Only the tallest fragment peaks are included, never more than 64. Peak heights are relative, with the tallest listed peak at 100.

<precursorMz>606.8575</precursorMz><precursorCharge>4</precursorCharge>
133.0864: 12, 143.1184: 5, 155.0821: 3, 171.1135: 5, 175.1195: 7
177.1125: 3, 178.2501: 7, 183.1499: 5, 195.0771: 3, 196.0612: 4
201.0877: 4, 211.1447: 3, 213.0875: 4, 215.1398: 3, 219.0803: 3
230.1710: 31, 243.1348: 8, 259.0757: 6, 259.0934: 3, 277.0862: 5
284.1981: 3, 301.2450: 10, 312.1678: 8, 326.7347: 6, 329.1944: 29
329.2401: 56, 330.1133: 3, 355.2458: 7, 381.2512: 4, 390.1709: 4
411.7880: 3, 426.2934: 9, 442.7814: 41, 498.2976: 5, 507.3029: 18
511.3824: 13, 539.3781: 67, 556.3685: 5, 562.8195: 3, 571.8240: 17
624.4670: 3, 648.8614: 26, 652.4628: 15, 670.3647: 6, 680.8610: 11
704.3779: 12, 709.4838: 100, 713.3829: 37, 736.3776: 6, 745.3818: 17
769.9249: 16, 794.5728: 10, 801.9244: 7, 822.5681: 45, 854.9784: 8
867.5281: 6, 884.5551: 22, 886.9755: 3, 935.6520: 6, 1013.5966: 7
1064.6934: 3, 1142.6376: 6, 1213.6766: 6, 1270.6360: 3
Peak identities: 175.1195: y1 +R, 329.1944: y3 +PG, 884.5551: y6 +PTK(tmt), 442.7814: y6++, 1013.5966: y7 +E, 507.3029: y7++, 1142.6376: y8 +E, 571.8240: y8++, 1213.6766: y9 +A, 680.8610: y10++ +M(ox), 745.3818: y11++ +E, 801.9244: y12++ +L, 886.9755: y14++ +GL, 329.2401: b1 +(tmt)-V, 426.2934: b2 +P, 539.3781: b3 +I, 652.4628: b4 +I, 709.4838: b5 +G, 822.5681: b6 +L, 935.6520: b7 +L, 1064.6934: b8 +E, 312.1678: y3-NH3, 867.5281: y6-NH3, 498.2976: y7-H2O++, 562.8195: y8-H2O++, 648.8614: y10-CH4SO++, 713.3829: y11-CH4SO++, 736.3776: y11-H2O++, 769.9249: y12-CH4SO++, 854.9784: y14-CH4SO++, 301.2450: a1, 511.3824: a3, 624.4670: a4, 794.5728: a6, 143.1184: int(IG-CO), 155.0821: int(PG), 171.1135: int(IG), 183.1499: int(PI-CO), 201.0877: int(AE), 211.1447: int(PI), 215.1398: int(LE-CO), 219.0803: int(M(ox)A), 243.1348: int(LE), 259.0757: int(EM(ox)-H2O), 259.0934: int(EE), 277.0862: int(EM(ox)), 284.1981: int(IIG), 381.2512: int(PIIG), 390.1709: int(LEM(ox)), 556.3685: int(PTK(tmt)), 230.1710: tag ion
Peptide call: (tmt)-VPIIGLLEM(ox)AEEPTK(tmt)PGR
Confidence: very high, 99%
PTMs: a TMT 6/10/11-plex tag on the N-terminus, oxidation on M9 and a TMT 6/10/11-plex tag on K15; Calculated mass: 2423.3864 Da; Error: +6.0 ppm; Cleavages seen: 14 of 17; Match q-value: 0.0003; Organism: Desulfitobacterium hafniense; Measured neutral mass: 2423.401 Da

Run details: The biological source of the sample is Desulfitobacterium hafniense DCB-2. Recorded for this sample: strain: DCB-2; material: cells; extract: OFF-Gel peptide fraction; fraction: 03. Digestion enzyme: trypsin. Fragmentation by HCD; spectra measured on Orbitrap Fusion Lumos.